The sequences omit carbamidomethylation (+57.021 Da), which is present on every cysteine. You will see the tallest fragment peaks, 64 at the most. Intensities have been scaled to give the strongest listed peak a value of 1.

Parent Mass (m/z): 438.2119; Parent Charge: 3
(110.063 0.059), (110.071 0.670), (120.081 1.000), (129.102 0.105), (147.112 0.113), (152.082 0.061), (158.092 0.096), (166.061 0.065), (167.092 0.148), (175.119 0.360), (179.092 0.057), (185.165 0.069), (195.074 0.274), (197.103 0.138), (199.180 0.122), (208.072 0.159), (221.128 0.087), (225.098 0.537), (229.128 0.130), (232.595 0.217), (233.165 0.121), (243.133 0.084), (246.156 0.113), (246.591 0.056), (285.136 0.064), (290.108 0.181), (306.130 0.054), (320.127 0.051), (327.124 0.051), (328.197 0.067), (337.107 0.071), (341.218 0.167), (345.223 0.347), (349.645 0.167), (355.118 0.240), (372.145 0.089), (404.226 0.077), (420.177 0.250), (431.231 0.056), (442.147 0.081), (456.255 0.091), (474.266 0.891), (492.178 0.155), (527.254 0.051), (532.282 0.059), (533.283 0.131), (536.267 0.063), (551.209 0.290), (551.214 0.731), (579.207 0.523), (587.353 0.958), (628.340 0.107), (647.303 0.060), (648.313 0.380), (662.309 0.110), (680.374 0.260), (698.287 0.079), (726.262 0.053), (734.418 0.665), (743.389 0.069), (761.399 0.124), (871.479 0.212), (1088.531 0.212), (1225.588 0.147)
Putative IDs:
1. SHCGHFLEVAR (99%)
Elemental formula: C56H85N19O16S; Theoretical neutral mass: 1311.6142 Da; Intensity explained: 65%; Bonds covered: 9 of 10; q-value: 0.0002; Precursor neutral mass: 1311.614 Da
Fragment ions:
120.08: immonium F
587.35: y5
474.27: y4
551.21: a5
110.07: immonium H
734.42: y6
225.10: b2
579.21: b5
175.12: y1
345.22: y3
355.12: int HCG
871.48: y7
1088.53: y9
290.11: b5++
492.18: int HCGH
1225.59: y10
197.10: a2
229.13: y2-NH3
246.16: y2
158.09: y1-NH3
456.26: y4-H2O
243.13: int LE
442.15: b4
328.20: y3-NH3
285.14: int HF

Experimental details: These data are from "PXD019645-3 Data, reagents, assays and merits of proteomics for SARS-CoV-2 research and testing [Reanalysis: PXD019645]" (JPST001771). Proteolysis: trypsin. Measurements were performed with Orbitrap Fusion Lumos as the instrument.